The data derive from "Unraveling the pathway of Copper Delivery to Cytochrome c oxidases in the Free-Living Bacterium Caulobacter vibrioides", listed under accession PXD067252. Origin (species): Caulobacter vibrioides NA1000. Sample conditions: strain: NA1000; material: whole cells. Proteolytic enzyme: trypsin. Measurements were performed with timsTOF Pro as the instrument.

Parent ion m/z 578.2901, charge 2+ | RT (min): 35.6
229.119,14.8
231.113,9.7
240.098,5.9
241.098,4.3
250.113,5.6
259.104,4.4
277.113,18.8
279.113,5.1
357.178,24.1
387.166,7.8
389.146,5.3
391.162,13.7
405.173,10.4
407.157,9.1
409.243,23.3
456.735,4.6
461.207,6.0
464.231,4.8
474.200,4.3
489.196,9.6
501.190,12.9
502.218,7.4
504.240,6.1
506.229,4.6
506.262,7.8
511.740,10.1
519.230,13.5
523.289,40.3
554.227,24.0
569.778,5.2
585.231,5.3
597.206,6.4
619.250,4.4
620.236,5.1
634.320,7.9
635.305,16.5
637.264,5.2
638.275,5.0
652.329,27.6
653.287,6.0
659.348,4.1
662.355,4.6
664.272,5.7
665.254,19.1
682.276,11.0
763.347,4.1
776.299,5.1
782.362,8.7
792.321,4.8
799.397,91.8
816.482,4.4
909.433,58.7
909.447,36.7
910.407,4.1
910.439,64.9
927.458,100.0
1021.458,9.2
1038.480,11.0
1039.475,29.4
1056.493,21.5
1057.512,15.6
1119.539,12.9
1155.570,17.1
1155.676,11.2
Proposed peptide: VEQFENYVK
Probability correct: 0.99
PTMs: none | Elemental formula: C53H78N12O17 | Calculated monoisotopic mass: 1154.5608 Da | Precursor mass error: +4.2 ppm | Matched intensity: 65% | Cleavages seen: 7 of 8 | Species: Caulobacter vibrioides | Peptide ends: one end was not made by the enzyme
Marked peaks:
409.243 → y(3)
523.289 → y(4)
652.329 → y(5)
799.397 → y(6)
927.458 → y(7)
464.231 → y(7)(2+)
1056.493 → y(8)
229.119 → b(2)
357.178 → b(3)
504.240 → b(4)
910.407 → b(7)
506.262 → y(4)-17
634.320 → y(5)-18
635.305 → y(5)-17
782.362 → y(6)-17
909.447 → y(7)-18
910.439 → y(7)-17
1038.480 → y(8)-18
1039.475 → y(8)-17
569.778 → prec-17(2+)
1155.570 → prec
387.166 → int. EQF-18
389.146 → int. ENY-18
391.162 → int. FEN
405.173 → int. EQF
407.157 → int. ENY
554.227 → int. FENY